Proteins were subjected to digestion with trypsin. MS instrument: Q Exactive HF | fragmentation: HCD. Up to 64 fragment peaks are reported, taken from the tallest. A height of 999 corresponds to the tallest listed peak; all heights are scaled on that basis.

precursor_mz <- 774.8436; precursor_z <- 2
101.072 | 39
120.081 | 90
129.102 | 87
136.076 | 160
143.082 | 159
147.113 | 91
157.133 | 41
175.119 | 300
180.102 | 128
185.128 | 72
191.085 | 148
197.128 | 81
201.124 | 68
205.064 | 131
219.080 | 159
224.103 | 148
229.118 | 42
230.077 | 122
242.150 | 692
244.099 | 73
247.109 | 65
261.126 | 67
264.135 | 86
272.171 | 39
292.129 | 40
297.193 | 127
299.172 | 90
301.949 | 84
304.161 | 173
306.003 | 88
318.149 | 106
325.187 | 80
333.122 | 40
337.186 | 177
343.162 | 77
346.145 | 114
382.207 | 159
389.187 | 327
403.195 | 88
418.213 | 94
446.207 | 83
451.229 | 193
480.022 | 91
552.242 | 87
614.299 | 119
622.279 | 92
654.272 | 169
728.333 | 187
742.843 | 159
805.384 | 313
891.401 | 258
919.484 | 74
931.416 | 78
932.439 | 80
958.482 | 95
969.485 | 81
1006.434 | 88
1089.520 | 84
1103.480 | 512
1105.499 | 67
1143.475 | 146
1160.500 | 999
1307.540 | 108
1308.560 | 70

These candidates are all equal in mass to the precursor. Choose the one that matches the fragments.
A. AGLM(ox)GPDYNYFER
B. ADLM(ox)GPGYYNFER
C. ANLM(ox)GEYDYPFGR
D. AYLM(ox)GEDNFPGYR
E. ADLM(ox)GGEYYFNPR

AGLM(ox)GPDYNYFER (A). Series b and y, matched ions: 15 for A, 6 for B, 5 for C, 2 for D and 2 for E.

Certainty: near certain, 99%
Ions assigned:
1160.50	y9
242.15	b3
1103.48	y8
389.19	b4
175.12	y1
891.40	y6
451.23	y3
728.33	y5
304.16	y2
654.27	y10++
136.08	Imm-Y
382.21	b5-CH4SO
742.84	prec-CH4SO++
1143.48	y9-NH3
205.06	int(M(ox)G)
614.30	y4
1307.54	y10
318.15	int(GLM(ox))
418.21	a5
120.08	Imm-F
1006.43	y7
552.24	y8++
446.21	b5
325.19	b4-CH4SO
261.13	int(LM(ox))
101.07	a2